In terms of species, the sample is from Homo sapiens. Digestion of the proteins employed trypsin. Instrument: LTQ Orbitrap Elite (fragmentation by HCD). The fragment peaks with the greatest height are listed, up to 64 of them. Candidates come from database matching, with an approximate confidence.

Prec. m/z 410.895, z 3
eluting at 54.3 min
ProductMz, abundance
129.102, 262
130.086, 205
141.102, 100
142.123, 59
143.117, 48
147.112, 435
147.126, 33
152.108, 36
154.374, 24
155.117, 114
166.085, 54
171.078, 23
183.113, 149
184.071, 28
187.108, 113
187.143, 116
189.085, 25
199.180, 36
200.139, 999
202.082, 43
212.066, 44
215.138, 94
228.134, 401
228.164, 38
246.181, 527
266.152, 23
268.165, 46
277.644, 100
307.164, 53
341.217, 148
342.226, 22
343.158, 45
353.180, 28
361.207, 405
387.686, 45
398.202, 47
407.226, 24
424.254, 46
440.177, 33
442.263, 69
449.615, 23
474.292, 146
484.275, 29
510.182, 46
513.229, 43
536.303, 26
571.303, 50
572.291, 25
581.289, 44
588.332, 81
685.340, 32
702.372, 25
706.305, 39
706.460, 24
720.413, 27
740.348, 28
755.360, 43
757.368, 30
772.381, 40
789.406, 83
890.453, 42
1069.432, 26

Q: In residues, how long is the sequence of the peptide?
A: 11 residues long.

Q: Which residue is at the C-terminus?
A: That is lysine (K).

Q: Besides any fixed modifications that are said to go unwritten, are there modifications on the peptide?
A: Modifications to report: none.

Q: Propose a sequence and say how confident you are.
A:
#1 NILTSNNIDVK: confident

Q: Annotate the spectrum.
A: 129.102 = y1-H2O | 130.086 = y1-NH3 | 147.112 = y1 | 184.071 = internal SN-H2O | 187.143 = internal LT-CO | 189.085 = internal TS | 200.139 = a2 | 202.082 = internal SN | 215.138 = internal LT | 228.134 = b2 | 246.181 = y2 | 341.217 = b3 | 343.158 = internal NID | 361.207 = y3 | 424.254 = b4-H2O | 442.263 = b4 | 474.292 = y4 | 571.303 = y5-NH3 | 588.332 = y5 | 685.340 = y6-NH3 | 702.372 = y6 | 740.348 = b7-NH3 | 772.381 = y7-NH3 | 789.406 = y7 | 890.453 = y8

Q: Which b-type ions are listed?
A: b2, b3 and b4.

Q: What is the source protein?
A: Apolipoprotein D (APOD, P05090), residues 165 to 175.